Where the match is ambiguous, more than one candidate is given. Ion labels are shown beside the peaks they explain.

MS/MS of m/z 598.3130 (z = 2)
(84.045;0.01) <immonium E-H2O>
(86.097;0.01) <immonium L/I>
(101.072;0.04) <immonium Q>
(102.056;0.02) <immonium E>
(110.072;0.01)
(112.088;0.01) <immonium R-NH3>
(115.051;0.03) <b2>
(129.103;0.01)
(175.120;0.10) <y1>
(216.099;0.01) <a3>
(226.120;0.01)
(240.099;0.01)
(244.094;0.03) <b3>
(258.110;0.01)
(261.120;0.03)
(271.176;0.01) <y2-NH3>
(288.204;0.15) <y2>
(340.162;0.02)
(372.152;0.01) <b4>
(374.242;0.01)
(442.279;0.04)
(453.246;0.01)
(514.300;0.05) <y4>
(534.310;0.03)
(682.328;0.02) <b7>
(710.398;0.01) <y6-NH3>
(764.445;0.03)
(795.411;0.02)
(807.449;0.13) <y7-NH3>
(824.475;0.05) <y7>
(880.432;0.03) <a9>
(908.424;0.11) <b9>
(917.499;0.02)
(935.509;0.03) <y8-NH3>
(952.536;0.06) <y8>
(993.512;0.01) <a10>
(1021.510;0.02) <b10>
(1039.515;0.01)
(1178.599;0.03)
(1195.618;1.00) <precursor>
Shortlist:
1. GGEQPGRPELR, 0.99
Modified residues: none; Elemental formula: C49H82N18O17; Calculated monoisotopic mass: 1194.6105 Da; Precursor mass error: +0.8 ppm; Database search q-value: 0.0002; Order not fixed by the main ion series: P5-R7, P8-E9

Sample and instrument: Species of origin: Streptomyces rimosus subsp. rimosus. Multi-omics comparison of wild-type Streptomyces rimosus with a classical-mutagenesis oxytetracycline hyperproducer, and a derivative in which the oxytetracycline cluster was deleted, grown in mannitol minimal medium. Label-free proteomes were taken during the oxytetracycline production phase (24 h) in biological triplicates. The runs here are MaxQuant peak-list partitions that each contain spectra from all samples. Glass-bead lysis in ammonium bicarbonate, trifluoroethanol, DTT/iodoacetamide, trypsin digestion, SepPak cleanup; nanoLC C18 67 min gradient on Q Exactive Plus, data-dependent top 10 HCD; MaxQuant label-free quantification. Sample details: material: cells. Enzyme used for proteolysis: trypsin. These are deconvoluted peaks, so an ion of higher charge, the precursor included, can appear at its 1+ m/z.